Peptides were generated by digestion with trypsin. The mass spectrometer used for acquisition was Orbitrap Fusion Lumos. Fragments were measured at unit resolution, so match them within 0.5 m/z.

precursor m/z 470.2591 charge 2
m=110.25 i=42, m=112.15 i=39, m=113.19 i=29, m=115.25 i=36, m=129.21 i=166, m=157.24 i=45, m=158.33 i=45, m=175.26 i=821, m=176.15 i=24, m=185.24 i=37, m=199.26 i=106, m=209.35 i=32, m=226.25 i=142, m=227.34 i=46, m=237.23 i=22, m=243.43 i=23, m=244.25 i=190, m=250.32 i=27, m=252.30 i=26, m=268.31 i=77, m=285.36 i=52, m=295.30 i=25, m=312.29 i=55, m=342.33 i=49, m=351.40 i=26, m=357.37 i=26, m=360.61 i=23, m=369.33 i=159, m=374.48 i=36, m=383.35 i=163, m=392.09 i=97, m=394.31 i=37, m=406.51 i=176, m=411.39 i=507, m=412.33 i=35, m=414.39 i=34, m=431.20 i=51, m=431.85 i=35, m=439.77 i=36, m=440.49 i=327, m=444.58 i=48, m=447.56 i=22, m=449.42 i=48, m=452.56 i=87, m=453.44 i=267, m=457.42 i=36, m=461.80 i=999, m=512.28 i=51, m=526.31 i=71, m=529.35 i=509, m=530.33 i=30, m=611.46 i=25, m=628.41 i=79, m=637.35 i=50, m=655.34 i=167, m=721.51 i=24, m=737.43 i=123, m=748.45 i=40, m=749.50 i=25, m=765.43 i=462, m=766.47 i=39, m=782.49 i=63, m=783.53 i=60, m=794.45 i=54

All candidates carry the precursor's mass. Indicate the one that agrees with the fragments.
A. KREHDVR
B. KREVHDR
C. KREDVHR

Candidate C, KREDVHR.

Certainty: 0.99
Annotation:
m/z 175.26: y1
m/z 529.35: b4
m/z 411.39: y3
m/z 765.43: b6
m/z 406.51: y6(2+)
m/z 655.34: y5
m/z 383.35: b6(2+)
m/z 737.43: a6
m/z 628.41: b5
m/z 268.31: b2-NH3
m/z 526.31: y4
m/z 312.29: y2
m/z 794.45: y6-NH3
m/z 285.36: b2
m/z 512.28: b4-NH3
m/z 637.35: y5-H2O
m/z 157.24: y1-H2O
m/z 110.25: Imm-H
m/z 748.45: b6-NH3
m/z 766.47: b6 M+1
m/z 394.31: y3-NH3
m/z 412.33: y3 M+1
m/z 414.39: b3
m/z 530.33: b4 M+1
m/z 295.30: y2-NH3
m/z 611.46: b5-NH3
m/z 749.50: b6-NH3 M+1